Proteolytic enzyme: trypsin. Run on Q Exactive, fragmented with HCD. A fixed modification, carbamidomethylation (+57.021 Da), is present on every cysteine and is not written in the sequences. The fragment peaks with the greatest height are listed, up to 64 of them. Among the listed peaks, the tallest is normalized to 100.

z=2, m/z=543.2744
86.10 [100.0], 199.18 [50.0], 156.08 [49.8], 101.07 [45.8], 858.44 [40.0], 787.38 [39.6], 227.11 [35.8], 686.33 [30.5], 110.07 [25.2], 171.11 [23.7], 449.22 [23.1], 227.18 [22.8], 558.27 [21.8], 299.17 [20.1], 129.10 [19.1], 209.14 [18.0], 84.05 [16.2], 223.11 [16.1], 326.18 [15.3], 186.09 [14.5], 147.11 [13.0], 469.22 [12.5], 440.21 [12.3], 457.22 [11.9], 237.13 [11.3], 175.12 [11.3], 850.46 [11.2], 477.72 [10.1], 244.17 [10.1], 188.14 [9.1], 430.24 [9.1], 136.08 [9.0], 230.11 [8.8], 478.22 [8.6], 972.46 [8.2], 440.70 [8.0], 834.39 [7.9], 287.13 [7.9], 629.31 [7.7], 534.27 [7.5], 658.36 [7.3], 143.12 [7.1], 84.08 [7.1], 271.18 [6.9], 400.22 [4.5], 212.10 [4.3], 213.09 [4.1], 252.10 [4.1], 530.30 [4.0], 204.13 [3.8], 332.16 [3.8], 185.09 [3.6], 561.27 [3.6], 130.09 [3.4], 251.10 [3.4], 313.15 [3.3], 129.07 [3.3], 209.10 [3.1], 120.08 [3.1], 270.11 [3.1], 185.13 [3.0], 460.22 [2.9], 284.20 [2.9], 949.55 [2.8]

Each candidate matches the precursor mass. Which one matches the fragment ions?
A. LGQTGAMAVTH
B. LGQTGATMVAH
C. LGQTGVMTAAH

Option B.

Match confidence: 99%
Fragment annotation:
y_1	156.08
y_2	227.11
y_3	326.18
y_4	457.22
y_5	558.27
y_6	629.31
y_7	686.33
y_8	787.38
y_10	972.46
b_2	171.11
b_3	299.17
b_4	400.22
y_2-H2O	209.10
y_9-H2O^2	449.22
y_10-H2O^2	477.72
y_10-NH3^2	478.22
b_5-NH3	440.21
a_2	143.12
a_3	271.18
p-H2O^2	534.27
internal-GA	129.07
internal-GQ	186.09
internal-QT-H2O	212.10
internal-QT	230.11
internal-GQT	287.13
internal-TMV	332.16
imm Q-NH3	84.05
imm L/I	86.10
imm Q	101.07
imm H	110.07